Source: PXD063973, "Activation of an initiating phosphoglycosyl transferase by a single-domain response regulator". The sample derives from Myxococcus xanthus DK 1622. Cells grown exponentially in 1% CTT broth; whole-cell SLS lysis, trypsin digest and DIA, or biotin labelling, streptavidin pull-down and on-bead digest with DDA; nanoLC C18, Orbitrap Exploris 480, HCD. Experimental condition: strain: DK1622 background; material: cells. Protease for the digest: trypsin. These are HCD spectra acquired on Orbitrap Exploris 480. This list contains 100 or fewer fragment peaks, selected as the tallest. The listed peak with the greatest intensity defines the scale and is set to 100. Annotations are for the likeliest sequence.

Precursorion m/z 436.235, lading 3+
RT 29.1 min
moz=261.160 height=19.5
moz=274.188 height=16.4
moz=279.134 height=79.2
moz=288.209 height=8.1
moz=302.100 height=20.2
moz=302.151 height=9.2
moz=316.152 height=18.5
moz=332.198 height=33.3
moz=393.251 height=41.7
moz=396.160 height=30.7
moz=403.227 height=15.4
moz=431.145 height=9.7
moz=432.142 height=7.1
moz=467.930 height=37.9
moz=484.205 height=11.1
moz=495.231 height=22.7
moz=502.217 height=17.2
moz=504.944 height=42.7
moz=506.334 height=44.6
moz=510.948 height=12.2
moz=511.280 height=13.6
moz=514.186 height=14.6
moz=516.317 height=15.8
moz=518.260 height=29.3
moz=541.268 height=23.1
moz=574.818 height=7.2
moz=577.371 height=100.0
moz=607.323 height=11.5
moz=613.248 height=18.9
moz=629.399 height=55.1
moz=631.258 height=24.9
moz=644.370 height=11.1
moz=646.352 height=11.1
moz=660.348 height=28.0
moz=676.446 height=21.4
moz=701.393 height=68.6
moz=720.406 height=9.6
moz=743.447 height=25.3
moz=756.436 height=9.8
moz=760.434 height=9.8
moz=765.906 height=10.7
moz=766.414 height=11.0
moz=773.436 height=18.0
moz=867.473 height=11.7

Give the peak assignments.
393.251 = y3+; 506.334 = y4+; 577.371 = y5+; 676.446 = y6+; 316.152 = b3+; 502.217 = b5+; 631.258 = b6+; 484.205 = b5-H2O+; 613.248 = b6-H2O+; 302.100 = internal-DAD; 332.198 = internal-ALF; 431.145 = internal-DADE

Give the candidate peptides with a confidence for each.
TVDADEVALFVK
P(correct): 99%

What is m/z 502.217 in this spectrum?
m/z 502.217 = b5+; the first 5 residues (TVDAD), charge 1+.

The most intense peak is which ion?
Ion: y5+. m/z: 577.371. Corresponds to the last 5 residues (ALFVK), charge 1+.